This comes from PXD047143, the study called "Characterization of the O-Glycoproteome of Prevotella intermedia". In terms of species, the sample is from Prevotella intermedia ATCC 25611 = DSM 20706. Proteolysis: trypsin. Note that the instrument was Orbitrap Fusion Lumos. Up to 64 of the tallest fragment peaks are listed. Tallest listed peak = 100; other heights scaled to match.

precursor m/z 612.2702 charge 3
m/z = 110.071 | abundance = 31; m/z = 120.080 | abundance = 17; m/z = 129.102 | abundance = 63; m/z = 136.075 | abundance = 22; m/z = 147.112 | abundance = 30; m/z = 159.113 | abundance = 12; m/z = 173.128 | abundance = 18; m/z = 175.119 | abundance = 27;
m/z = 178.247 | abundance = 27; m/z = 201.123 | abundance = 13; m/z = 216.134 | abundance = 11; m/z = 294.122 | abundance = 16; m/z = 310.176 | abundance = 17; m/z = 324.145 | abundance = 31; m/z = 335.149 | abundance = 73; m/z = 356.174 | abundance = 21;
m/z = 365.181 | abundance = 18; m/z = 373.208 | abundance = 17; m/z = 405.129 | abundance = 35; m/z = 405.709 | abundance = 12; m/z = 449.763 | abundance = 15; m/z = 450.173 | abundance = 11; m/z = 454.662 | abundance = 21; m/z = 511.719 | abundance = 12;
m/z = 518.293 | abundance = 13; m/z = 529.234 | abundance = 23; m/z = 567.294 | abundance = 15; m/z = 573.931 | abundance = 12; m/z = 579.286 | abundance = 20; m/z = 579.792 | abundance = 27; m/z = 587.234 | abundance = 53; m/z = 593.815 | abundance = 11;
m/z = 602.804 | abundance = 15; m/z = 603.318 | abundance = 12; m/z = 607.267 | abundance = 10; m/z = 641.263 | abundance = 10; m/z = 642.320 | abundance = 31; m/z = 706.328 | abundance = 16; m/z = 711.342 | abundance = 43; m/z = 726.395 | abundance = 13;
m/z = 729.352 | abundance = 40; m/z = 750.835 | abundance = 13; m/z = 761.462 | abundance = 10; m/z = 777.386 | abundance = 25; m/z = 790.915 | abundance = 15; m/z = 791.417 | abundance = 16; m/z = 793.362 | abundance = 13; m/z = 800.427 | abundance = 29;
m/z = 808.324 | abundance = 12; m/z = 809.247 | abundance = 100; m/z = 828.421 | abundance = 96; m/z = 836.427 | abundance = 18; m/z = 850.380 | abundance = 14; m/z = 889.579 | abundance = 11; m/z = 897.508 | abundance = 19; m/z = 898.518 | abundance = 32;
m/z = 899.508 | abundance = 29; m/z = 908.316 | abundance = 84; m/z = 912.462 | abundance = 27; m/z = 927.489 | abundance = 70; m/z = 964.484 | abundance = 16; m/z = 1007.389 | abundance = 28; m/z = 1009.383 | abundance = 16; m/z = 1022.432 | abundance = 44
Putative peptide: DREQISVVVC[Cysteinyl]HDC[Carbamidomethyl]R [fairly confident, 90%]
Elemental formula: C71H119N25O26S3 | Error: -1.8 ppm
Matched peaks: 809.25 is y5, 828.42 is b7, 908.32 is y6, 335.15 is y2, 927.49 is b8, 587.23 is y4, 711.34 is b6-H2O, 729.35 is b6, 405.13 is y5^2, 642.32 is b5, 110.07 is imm. H, 800.43 is a7, 1007.39 is y7, 175.12 is y1, 529.23 is b4, 454.66 is y6^2, 356.17 is b6-H2O^2, 173.13 is internal IS-CO, 365.18 is b6^2, 294.12 is y4^2, 750.84 is b12^2, 201.12 is internal IS, 405.71 is b7-H2O^2, 573.93 is y13^3, 450.17 is y3